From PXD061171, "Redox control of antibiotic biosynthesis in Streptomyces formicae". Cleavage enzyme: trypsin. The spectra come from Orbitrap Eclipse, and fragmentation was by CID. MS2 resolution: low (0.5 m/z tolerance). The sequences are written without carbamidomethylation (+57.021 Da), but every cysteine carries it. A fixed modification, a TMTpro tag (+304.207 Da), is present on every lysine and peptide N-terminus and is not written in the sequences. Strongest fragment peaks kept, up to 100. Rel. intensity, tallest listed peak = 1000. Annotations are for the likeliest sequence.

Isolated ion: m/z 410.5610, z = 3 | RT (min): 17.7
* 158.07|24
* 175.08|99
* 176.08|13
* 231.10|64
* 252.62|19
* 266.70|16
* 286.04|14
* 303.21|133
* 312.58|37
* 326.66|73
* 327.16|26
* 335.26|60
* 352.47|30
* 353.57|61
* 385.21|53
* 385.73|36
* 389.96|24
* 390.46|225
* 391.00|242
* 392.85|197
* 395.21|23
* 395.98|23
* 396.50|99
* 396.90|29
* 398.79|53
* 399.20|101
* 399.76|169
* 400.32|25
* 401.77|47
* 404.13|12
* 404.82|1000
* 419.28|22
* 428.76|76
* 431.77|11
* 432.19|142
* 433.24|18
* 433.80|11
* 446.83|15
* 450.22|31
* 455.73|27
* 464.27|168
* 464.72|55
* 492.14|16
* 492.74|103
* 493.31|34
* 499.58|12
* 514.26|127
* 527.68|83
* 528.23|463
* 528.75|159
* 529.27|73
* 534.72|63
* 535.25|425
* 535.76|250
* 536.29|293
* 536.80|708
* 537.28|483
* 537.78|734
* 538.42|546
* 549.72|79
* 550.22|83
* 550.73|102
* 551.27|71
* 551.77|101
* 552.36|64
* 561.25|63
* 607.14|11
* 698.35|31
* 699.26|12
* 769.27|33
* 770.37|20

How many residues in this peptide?
Residues: 8.

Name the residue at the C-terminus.
R, that is, arginine.

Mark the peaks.
158.07 (y1-NH3); 175.08 (y1); 303.21 (y3); 385.21 (y7^2+); 399.76 (b4^2+); 404.82 (precursor-H2O^3+); 432.19 (y4); 464.27 (b5^2+); 492.74 (b6^2+); 514.26 (b2-H2O); 528.23 (b7^2+); 561.25 (y5); 698.35 (y6); 699.26 (y6 M+1); 769.27 (y7); 770.37 (y7 M+1)

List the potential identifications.
* RAHEEGAR (99%)

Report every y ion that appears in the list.
y1, y3, y4, y5, y6 and y7.